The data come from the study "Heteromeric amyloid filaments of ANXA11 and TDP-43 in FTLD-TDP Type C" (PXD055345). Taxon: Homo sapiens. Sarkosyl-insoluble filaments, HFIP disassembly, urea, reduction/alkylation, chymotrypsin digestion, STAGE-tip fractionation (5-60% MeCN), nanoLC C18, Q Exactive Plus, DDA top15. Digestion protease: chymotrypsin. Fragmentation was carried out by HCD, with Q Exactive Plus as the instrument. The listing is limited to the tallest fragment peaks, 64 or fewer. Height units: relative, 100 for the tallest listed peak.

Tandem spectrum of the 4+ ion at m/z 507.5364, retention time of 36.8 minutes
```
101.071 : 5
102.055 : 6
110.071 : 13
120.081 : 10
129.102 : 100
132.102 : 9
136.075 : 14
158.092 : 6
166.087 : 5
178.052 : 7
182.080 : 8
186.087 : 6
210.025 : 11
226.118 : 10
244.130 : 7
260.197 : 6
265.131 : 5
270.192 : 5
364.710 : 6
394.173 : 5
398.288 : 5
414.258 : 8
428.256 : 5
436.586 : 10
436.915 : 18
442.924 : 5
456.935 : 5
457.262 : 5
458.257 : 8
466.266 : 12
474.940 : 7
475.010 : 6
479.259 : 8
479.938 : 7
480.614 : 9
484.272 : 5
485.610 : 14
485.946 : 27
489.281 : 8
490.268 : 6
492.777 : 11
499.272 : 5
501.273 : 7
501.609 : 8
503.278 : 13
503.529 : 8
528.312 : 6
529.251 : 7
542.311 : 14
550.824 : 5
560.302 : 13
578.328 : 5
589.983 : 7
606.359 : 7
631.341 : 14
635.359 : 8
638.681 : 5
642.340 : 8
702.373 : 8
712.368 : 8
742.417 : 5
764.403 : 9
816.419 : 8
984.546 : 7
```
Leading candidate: RIKSQELEVKNAAANDKL - 0.99
Modified residues: none
Theoretical neutral mass: 2026.1171 Da
Mass error: -0.3 ppm
Share of listed intensity explained: 27%
Backbone bonds with an ion: 12 of 17
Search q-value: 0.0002
Protein: Cytoplasmic dynein 1 heavy chain 1 (DYNC1H1, Q14204)
Position in protein: 3223-3240
Organism: Homo sapiens
Precursor neutral mass: 2026.116 Da
Residues the ladder does not order: R1-I2, S4-E6, A14-D16
Ions assigned: imm Q at 101.071, imm E at 102.055, y1 at 132.102, y2 at 260.197, b2 at 270.192, b3 at 398.288, b7²⁺ at 428.256, b12³⁺ at 466.266, b8²⁺ at 492.777, prec-NH3⁴⁺ at 503.278, prec-NH3⁴⁺ isotope at 503.529, b9²⁺ at 542.311, y5 at 560.302, b16³⁺ at 589.983, b10²⁺ at 606.359, y6 at 631.341, y7 at 702.373, b6 at 742.417, y8 at 816.419, b8 at 984.546